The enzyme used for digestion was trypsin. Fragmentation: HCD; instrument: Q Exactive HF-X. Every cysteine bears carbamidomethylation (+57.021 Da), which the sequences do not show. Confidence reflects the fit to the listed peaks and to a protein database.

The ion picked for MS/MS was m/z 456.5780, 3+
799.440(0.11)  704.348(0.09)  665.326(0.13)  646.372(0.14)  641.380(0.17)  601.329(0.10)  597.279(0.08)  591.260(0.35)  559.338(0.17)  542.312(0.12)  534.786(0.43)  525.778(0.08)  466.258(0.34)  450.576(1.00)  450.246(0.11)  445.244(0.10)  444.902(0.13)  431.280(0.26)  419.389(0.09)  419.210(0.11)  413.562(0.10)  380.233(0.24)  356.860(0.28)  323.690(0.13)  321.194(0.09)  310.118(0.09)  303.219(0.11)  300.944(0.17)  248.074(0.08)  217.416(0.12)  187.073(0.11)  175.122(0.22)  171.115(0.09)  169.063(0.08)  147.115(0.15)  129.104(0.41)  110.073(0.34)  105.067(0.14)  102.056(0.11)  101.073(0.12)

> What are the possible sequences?
EGIHGDLSQQKR, 99%

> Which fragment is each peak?
Q immonium 101.073, a1 102.056, H immonium 110.073, b2-H2O 169.063, int GI 171.115, y1 175.122, b2 187.073, y2 303.219, int HGD 310.118, y5++ 323.690, y9+++ 356.860, y6++ 380.233, y11+++ 413.562, b4-H2O 419.210, y3 431.280, prec-H2O+++ 450.576, y8++ 466.258, y9-H2O++ 525.778, y9++ 534.786, y4-NH3 542.312, y4 559.338, b6-H2O 591.260, y5 646.372, b7-H2O 704.348